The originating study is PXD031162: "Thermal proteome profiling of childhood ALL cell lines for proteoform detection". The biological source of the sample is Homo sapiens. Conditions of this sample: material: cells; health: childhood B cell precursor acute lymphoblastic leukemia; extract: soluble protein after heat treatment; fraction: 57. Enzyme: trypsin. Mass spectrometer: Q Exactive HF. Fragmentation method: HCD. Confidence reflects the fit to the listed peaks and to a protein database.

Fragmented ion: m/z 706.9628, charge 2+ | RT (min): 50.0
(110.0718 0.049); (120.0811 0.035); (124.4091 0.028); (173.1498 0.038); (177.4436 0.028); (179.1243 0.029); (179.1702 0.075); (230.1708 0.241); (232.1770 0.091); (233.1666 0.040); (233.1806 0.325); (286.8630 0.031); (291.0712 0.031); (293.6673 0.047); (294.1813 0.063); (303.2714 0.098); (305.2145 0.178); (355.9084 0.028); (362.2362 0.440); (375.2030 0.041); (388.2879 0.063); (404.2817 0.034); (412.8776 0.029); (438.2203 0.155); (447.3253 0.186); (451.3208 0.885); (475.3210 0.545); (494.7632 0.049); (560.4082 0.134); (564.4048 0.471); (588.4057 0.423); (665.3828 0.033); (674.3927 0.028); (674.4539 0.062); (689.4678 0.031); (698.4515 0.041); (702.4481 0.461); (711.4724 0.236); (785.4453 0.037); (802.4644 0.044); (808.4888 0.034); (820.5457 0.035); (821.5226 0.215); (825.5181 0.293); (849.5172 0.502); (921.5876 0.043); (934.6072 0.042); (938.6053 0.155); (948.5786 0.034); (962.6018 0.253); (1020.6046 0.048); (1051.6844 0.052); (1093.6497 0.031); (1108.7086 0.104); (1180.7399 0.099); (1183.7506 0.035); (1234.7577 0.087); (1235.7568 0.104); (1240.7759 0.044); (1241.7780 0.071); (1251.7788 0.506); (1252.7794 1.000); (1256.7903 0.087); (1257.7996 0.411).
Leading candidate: (tmtpro)-GLINFIK(tmtpro)
Match confidence: 99%
Modifications: a TMTpro tag on the N-terminus and a TMTpro tag on K7
Chemical formula: C55[13C]14H115N11[15N]4O15
Monoisotopic mass: 1411.9048 Da
Matched intensity: 56%
Cleavages seen: 6 of 6
From protein: Glucose-6-phosphate isomerase (GPI, P06744)
Peptide ends: one end was not made by the enzyme
Residues the ladder does not order: none
Assignments: {"y1": 451.3208, "b2": 475.3210, "b5": 849.5172, "y2": 564.4048, "b4": 702.4481, "b1": 362.2362, "b3": 588.4057, "y4": 825.5181, "b6": 962.6018, "y3": 711.4724, "a5": 821.5226, "a2": 447.3253, "cleaved tag": 305.2145, "y5": 938.6053, "a3": 560.4082, "a4": 674.4539, "y6": 1051.6844, "a6": 934.6072, "precursor-17^2+": 698.4515, "internal INF": 375.2030, "F immonium": 120.0811, "y4-17": 808.4888}